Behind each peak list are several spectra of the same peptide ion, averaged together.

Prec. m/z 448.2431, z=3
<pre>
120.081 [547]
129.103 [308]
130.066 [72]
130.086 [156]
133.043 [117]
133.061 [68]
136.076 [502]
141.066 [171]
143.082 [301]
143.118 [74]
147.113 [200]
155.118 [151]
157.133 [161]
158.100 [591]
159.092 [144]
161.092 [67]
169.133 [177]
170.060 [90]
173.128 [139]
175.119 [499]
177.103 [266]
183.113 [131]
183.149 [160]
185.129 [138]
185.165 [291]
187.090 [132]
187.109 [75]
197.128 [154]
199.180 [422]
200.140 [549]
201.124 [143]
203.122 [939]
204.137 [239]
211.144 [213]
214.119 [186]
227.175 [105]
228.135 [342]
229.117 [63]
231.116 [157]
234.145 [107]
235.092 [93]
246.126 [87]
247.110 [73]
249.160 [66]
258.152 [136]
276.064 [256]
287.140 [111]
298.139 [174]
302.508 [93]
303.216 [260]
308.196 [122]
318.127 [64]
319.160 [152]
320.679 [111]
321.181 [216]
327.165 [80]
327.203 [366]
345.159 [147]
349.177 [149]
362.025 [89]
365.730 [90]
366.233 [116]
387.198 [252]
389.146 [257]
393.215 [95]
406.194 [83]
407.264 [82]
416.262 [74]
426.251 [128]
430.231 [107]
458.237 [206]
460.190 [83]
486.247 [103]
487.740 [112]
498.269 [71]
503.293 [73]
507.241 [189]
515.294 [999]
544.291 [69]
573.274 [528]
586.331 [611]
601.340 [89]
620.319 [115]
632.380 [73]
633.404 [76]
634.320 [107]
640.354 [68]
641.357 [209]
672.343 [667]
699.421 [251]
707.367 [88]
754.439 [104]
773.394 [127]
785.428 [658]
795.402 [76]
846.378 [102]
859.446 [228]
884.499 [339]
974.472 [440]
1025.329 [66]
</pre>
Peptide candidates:
#1 MVN[Deamidated]LVIVSHSSR: 99%
Modified residues: deamidation on N3; Chemical formula: C57H99N17O18S; Theoretical neutral mass: 1341.7075 Da; Explained intensity: 20%; From protein: PEP-dependent dihydroxyacetone kinase, phosphoryl donor subunit DhaM (dhaM, P37349); Protein positions: 1-12; Protein's organism: Escherichia coli
Assignments: a2+ = 203.122, y6+ = 672.343, y7+ = 785.428, y5+ = 573.274, y1+ = 175.119, y8+ = 884.499, b2+ = 231.116, y5++ = 287.140, y4+ = 486.247, y7++ = 393.215

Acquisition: Species: Escherichia coli. The fragmentation method was HCD.